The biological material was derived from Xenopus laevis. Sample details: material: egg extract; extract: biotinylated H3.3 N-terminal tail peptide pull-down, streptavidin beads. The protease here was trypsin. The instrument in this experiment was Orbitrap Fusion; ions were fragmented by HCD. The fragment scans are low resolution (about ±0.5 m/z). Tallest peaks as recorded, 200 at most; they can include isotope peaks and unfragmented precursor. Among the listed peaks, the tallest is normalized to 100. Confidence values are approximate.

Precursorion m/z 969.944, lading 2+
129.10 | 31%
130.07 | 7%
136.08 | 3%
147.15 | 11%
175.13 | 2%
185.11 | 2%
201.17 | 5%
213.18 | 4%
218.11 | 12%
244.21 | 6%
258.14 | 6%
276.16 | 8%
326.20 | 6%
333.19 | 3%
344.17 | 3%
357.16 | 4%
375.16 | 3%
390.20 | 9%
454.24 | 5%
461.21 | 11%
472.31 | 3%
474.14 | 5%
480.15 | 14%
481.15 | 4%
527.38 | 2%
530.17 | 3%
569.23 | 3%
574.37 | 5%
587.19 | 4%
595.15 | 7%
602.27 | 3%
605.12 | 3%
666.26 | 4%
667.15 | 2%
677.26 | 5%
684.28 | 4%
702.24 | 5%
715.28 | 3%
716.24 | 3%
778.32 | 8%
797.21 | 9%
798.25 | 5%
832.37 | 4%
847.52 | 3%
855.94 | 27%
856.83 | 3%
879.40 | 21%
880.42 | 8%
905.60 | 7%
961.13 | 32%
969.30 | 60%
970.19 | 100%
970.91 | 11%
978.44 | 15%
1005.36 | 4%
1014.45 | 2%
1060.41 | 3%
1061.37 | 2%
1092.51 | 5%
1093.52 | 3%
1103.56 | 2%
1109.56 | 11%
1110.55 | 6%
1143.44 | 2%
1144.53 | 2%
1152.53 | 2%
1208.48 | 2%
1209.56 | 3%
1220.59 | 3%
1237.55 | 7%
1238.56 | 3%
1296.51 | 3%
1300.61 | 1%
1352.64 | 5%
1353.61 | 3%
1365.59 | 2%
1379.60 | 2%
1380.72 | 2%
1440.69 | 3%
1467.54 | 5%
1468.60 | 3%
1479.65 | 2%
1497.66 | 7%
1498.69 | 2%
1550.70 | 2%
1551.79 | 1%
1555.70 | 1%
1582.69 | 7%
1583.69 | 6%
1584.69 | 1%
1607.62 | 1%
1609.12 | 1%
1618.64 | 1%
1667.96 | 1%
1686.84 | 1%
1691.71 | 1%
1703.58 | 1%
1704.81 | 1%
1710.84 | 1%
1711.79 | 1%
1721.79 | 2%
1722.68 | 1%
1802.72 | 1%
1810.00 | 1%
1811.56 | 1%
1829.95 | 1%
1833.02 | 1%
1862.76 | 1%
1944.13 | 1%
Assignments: [(147.15, "y1"), (218.11, "y2"), (333.19, "y3"), (390.20, "y4"), (461.21, "y5"), (574.37, "y6"), (677.26, "y7"), (778.32, "y8"), (879.40, "y9"), (978.44, "y10"), (1109.56, "y11"), (1237.55, "y12"), (1352.64, "y13"), (1467.54, "y14"), (1582.69, "y15"), (1710.84, "y16"), (855.94, "y16(2+)"), (905.60, "y17(2+)"), (357.16, "b3"), (472.31, "b4"), (587.19, "b5"), (702.24, "b6"), (1060.41, "b9"), (1365.59, "b12"), (1721.79, "b16"), (129.10, "y1-H2O"), (1092.51, "y11-NH3"), (1220.59, "y12-NH3"), (454.24, "b4-H2O"), (569.23, "b5-H2O"), (684.28, "b6-H2O"), (1143.44, "b10-H2O"), (1144.53, "b10-NH3"), (1703.58, "b16-H2O"), (961.13, "parent-H2O(2+)"), (880.42, "y9 isotope"), (1061.37, "b9 isotope"), (1093.52, "y11-NH3 isotope"), (1110.55, "y11 isotope"), (1238.56, "y12 isotope"), (1353.61, "y13 isotope"), (1468.60, "y14 isotope"), (1583.69, "y15 isotope"), (1711.79, "y16 isotope"), (1722.68, "b16 isotope")]
ID: EVKDDDQMVTTCIAGDAK, near certain
Modifications: none
Elemental formula: C78H131N21O32S2
Source protein: MGC82636 protein (MGC82636, Q6GPT0)
Location: 109-126
Organism: Xenopus laevis
Order taken from the database: none